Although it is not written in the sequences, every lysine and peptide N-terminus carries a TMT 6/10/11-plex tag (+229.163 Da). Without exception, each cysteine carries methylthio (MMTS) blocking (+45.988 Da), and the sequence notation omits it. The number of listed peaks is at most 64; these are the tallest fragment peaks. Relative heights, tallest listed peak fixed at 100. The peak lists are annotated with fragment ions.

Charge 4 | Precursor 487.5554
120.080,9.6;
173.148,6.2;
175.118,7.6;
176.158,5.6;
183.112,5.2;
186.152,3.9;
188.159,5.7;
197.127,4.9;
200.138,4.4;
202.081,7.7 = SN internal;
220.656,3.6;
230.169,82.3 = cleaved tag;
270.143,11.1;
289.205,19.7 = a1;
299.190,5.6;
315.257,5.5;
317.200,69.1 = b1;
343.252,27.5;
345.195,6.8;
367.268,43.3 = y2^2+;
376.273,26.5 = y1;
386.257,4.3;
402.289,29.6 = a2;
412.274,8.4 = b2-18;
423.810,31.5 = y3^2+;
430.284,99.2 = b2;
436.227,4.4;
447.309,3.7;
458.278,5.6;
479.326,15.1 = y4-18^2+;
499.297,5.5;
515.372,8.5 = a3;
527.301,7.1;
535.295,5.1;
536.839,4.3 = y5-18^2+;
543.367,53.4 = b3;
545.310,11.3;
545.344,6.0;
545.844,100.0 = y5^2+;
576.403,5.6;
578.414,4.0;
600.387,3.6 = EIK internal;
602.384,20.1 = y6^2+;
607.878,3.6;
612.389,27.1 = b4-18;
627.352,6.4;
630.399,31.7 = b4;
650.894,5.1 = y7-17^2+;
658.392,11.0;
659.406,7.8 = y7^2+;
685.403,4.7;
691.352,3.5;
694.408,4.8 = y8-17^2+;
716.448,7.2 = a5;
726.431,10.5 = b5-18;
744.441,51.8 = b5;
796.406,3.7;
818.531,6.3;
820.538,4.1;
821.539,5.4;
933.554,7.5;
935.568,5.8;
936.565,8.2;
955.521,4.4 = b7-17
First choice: SLLSNLDEIKK [firm]
Calculated mass: 1946.2021 Da | Intensity explained: 76% | Cleavages seen: 9 of 10 | Measured neutral mass: 1946.192 Da | Order not fixed by the main ion series: D7-E8

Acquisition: Species in the dataset: Mus musculus and Rattus norvegicus. The peptides result from digestion with trypsin. The measurements were made on Q Exactive HF.